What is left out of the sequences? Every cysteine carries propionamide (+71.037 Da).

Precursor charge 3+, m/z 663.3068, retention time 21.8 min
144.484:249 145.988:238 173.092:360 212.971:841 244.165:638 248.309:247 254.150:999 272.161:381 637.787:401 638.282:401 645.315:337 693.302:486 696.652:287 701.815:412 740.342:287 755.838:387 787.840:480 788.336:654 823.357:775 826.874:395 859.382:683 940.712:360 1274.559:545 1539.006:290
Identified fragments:
- 244.17: y(2)
- 1274.56: y(11)
- 637.79: y(11)^2+
- 701.82: y(12)^2+
- 787.84: y(14)^2+
- 823.36: y(15)^2+
- 173.09: b(2)
- 272.16: b(3)
- 693.30: y(12)-NH3^2+
- 755.84: y(14)-CH4SO^2+
- 254.15: b(3)-H2O
- 788.34: y(14)^2+ M+1
ID: ATVAAGDQPADAEM[Oxidation]RDEPK
Confidence: probable, 90%
Elemental formula: C80H130N24O33S | Mass error: +1.7 ppm | Explained intensity: 59% | Protein match: Peptidyl-prolyl cis-trans isomerase FKBP4 (FKBP4, Q9TRY0) | Residues: 427-445 | Species: Bos taurus | Precursor neutral mass: 1986.899 Da | Residues whose order the peaks leave open: A1-T2, G6-D7, P9-E17, P18-K19

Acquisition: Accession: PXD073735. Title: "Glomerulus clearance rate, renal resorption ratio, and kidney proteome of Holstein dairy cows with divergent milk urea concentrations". Biological source: Bos taurus. Sample conditions: strain: German Holstein; material: kidney cortex and medulla; medium: total mixed ration, 15% crude protein. Cleaved with trypsin. Spectrometer: Q Exactive HF.